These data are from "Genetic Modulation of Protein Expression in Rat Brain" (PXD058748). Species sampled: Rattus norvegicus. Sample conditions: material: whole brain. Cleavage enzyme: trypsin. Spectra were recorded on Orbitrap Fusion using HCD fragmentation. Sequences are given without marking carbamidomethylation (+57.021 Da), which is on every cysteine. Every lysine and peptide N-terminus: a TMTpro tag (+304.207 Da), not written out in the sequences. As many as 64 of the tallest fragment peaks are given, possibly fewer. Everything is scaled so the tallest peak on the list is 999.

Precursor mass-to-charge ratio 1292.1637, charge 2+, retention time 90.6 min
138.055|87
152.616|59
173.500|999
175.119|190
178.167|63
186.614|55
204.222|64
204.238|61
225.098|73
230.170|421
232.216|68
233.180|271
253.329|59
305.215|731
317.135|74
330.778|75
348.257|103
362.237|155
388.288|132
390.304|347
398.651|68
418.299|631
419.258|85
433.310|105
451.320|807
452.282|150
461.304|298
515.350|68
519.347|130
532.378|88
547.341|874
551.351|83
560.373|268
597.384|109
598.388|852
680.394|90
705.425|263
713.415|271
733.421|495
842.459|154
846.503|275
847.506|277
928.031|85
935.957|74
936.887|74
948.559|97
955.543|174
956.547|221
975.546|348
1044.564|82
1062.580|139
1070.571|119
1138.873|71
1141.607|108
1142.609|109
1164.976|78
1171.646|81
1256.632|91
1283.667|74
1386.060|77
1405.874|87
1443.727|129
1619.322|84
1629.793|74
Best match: IEWLESHQDADIEDFK
Estimated confidence: near certain
Other contenders: n/a
Calculated mass: 2582.3150 Da
Error: -0.8 ppm
Bonds covered: 14 of 15
Neutral mass: 2582.313 Da
Residues whose order the peaks leave open: H7-Q8
Annotation:
m/z 225.098: int. SH
m/z 305.215: cleaved tag
m/z 390.304: a1
m/z 418.299: b1
m/z 433.310: y1-H2O
m/z 451.320: y1
m/z 519.347: a2
m/z 547.341: b2
m/z 598.388: y2
m/z 705.425: a3
m/z 713.415: y3
m/z 733.421: b3
m/z 842.459: y4
m/z 846.503: b4
m/z 847.506: b4 isotope
m/z 935.957: b13++
m/z 955.543: y5
m/z 975.546: b5
m/z 1044.564: b6-H2O
m/z 1062.580: b6
m/z 1070.571: y6
m/z 1141.607: y7
m/z 1142.609: y7 isotope
m/z 1256.632: y8